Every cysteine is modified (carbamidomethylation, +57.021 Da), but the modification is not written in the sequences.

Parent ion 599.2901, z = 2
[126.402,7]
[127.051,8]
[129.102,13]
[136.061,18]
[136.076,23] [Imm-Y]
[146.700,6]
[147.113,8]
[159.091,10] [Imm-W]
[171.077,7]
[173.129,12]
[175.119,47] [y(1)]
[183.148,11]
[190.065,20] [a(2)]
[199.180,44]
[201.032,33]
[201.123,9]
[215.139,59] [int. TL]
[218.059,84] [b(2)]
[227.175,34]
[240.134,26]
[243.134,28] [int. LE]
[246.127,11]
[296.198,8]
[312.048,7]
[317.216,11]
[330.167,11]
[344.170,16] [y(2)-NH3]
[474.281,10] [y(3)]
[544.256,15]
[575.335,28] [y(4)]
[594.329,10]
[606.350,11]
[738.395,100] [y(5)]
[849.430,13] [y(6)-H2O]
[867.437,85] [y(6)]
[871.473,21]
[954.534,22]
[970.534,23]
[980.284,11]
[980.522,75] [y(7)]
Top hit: GCLEYTLWR
Probability: 0.99
PTMs: only the fixed ones
Formula: C54H80N14O15S
Precursor mass error: +0.7 ppm
Share of listed intensity explained: 60%
Bonds covered: 6 of 8
Protein match: Antibiotic biosynthesis monooxygenase (Rmet_5004, Q1LDB0)
Organism: Cupriavidus metallidurans
Observed mass: 1196.566 Da
Residues the ladder does not order: G1-C2, L7-W8

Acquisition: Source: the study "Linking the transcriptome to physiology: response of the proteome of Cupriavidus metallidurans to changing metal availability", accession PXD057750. The analysed material came from Cupriavidus metallidurans CH34. Recorded for this sample: medium: Tris-buffered mineral salt medium with sodium gluconate. Protease used: trypsin. Note that the data were acquired on Orbitrap Exploris 480 with HCD fragmentation.